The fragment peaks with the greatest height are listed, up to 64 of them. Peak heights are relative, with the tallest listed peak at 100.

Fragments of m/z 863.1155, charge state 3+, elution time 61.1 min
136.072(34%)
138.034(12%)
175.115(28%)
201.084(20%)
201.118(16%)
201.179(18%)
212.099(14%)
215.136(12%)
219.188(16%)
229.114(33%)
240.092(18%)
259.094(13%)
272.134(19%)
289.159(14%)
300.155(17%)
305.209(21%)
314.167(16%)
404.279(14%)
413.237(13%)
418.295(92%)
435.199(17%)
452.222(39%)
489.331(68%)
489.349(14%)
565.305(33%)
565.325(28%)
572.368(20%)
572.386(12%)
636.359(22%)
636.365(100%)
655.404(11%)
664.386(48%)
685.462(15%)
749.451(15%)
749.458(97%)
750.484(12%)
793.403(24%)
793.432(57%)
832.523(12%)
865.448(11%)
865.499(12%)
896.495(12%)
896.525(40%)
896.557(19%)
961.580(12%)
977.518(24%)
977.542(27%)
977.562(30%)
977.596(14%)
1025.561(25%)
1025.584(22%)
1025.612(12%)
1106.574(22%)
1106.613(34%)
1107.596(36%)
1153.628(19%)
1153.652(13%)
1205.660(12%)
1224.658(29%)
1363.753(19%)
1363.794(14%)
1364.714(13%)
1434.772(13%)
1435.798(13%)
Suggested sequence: (+304.21)-LAM(+15.99)LFEQAGTVEIAEVIYNR 0.99
Molecular formula: C109[13C]7H187N28[15N]O35S
Calculated monoisotopic mass: 2586.3670 Da
Cleavages seen: 17 of 19
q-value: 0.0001
Precursor neutral mass: 2586.325 Da
Residues whose order the peaks leave open: G9-T10, I13-A14
Fragment matches:
175.12: y1
272.13: y2-NH3
289.16: y2
300.16: internal-AEV
305.21: tag ion
314.17: internal-EIA
413.24: internal-VEIA
418.30: b1
435.20: y3-NH3
452.22: y3
489.33: b2
565.31: y4
572.37: b3-CH4SO
636.37: b3
664.39: y5
749.45: b4
793.43: y6
832.52: b5-CH4SO
896.53: b5
977.54: y8
1025.56: b6
1106.57: y9
1153.63: b7
1205.66: y10
1224.66: b8
1364.71: b10-H2O
1434.77: y13

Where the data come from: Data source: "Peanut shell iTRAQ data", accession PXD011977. Sample: Arachis hypogaea. Recorded for this sample: run type: fraction series; material: shell; extract: high-pH reversed-phase peptide fraction; itraq channels: mixed treatment conditions. Digestion of the proteins employed trypsin. Instrument | TripleTOF 5600.